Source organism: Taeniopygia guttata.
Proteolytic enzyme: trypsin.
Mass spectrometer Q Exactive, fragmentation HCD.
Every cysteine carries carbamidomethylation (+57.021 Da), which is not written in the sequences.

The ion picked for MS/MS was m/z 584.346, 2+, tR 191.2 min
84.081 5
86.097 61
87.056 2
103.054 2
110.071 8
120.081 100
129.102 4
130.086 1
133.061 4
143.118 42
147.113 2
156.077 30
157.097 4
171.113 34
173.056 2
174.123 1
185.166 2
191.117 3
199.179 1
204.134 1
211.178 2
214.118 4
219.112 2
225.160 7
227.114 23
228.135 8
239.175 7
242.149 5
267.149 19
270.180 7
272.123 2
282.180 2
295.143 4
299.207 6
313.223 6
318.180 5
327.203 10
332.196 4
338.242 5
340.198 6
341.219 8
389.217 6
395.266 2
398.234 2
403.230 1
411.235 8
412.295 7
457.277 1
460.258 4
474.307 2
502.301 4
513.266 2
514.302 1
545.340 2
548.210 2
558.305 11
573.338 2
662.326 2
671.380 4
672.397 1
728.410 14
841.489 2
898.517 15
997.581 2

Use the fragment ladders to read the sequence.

Converting the precursor at m/z 584.346 (2+) to neutral mass gives 1166.677 Da.

y series, C-terminal residue first, counted from water plus a proton (19.018):
y1 156.077: +137.059 = H
y2 227.114: +71.037 = A
y3 340.198: +113.084 = L/I
y4 411.235: +71.037 = A
y5 558.305: +147.070 = F
y7 728.410: +170.105 = a mass that would fit A + V, or G + L/I
y8 841.489: +113.079 = L/I
y9 898.517: +57.028 = G
y10 997.581: +99.064 = V
The whole peptide (MH+) lies 170.10 above the last y ion, matching a mass that would fit A + V, or G + L/I

Reading the b ions from the N-terminus, with a proton (1.007) as the start:
b2 171.113: +170.106 = a mass that would fit A + V, or G + L/I
b3 270.180: +99.067 = V
b4 327.203: +57.023 = G

Partial sequence: <170.106>VGL<170.105>FALAH. Any L could be I.

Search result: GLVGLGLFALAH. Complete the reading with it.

170.106 Da is GL, whose residues add up to 170.106.
170.105 Da is GL, whose residues add up to 170.106.
Its calculated mass is 1166.681 Da, and the precursor gives 1166.677.

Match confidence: 0.99
Fragment annotation: immonium L/I 86.097; immonium H 110.071; immonium F 120.081; internal VG-CO 129.102; a2 143.118; y1 156.077; internal VG 157.097; b2 171.113; internal FA-CO 191.117; internal FA 219.112; y2 227.114; internal GLG 228.135; b3 270.180; a4 299.207; internal GLF 318.180; b4 327.203; internal LFA 332.196; y3 340.198; internal GLGL 341.219; internal GLFA 389.217; y4 411.235; y5 558.305; y7 728.410; y8 841.489; y9 898.517; y10 997.581